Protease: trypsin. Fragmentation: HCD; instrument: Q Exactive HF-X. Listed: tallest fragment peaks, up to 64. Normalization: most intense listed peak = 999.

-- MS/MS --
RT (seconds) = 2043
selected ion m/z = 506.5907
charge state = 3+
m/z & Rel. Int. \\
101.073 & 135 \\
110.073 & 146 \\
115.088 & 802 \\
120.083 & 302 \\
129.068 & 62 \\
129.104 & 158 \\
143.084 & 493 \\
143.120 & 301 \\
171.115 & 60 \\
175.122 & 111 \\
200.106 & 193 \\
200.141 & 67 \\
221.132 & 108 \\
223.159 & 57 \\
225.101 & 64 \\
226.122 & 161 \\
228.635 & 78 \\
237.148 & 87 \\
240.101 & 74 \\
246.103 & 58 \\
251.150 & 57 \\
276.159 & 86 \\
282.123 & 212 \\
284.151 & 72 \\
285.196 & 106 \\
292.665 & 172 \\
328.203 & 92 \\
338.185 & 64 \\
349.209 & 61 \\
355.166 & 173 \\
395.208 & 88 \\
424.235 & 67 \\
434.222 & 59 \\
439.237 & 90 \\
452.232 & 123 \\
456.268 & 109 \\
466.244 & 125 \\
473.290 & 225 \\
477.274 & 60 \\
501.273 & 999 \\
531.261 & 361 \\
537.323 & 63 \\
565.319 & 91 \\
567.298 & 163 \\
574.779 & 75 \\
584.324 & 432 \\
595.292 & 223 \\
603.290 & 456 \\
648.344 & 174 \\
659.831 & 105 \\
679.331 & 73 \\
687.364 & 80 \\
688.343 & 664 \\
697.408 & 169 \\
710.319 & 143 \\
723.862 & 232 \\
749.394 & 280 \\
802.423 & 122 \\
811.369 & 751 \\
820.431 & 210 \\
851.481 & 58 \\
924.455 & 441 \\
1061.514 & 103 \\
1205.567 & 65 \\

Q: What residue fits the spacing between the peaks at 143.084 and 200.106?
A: The separation is 57.022, consistent with glycine (G) at residue mass 57.021.

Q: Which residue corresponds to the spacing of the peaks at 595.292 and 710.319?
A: Gap of 115.027 observed, consistent with residue mass 115.027 for aspartate (D).

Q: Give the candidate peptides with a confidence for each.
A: AAGIGSHITDEQYR
Confidence: 99%
Runners-up: none found

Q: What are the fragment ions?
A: 101.073: Q immonium, 110.073: H immonium, 115.088: a2, 129.068: AG internal, 143.084: b2, 143.120: GI-CO internal, 171.115: GI internal, 175.122: y1, 200.106: b3, 225.101: SH internal, 282.123: GSH internal, 338.185: y2, 395.208: IGSH internal, 439.237: b6-H2O, 466.244: y3, 531.261: y8++, 574.779: y9++, 595.292: y4, 603.290: y10++, 659.831: y11++, 688.343: y12++, 710.319: y5, 723.862: y13++, 811.369: y6, 924.455: y7, 1061.514: y8, 1205.567: y10

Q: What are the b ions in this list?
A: b2 and b3.

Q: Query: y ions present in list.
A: y1, y2, y3, y4, y5, y6, y7, y8, y9, y10, y11, y12 and y13.

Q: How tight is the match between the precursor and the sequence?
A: The calculated m/z equals 506.5829; accordingly, the error equals +15.3 ppm.

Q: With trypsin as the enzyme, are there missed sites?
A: Missed cleavages: none.